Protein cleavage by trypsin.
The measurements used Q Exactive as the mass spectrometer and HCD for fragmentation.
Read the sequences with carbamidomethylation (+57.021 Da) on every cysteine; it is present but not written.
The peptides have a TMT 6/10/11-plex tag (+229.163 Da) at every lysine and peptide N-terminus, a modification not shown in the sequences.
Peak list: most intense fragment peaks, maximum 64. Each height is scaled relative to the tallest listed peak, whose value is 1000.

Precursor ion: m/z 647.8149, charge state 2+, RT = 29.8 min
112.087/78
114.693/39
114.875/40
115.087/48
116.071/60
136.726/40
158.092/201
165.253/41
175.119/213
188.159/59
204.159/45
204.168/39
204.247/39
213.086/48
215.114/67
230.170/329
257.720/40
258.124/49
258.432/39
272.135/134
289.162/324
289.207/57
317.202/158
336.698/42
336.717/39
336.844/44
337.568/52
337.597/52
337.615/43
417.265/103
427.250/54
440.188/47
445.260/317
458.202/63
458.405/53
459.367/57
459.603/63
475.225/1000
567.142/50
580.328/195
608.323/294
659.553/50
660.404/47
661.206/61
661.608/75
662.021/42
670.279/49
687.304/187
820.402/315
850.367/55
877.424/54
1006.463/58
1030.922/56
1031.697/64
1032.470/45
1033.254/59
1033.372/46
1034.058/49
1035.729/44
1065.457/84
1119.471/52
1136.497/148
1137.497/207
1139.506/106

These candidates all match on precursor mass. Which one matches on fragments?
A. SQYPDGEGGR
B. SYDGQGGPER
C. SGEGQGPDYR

A, i.e. SQYPDGEGGR. b and y ions matched in the spectrum: 11 for A, 2 for B and 2 for C.

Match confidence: 99%
Fragment assignments: 175.119: y1, 289.162: y3, 475.225: y5, 687.304: y7, 850.367: y8, 317.202: b1, 445.260: b2, 608.323: b3, 820.402: b5, 877.424: b6, 1006.463: b7, 158.092: y1-NH3, 215.114: y2-NH3, 272.135: y3-NH3, 458.202: y5-NH3, 670.279: y7-NH3, 427.250: b2-H2O, 289.207: a1, 417.265: a2, 580.328: a3, 213.086: internal PD, 112.087: imm(R-NH3), 230.170: whole tag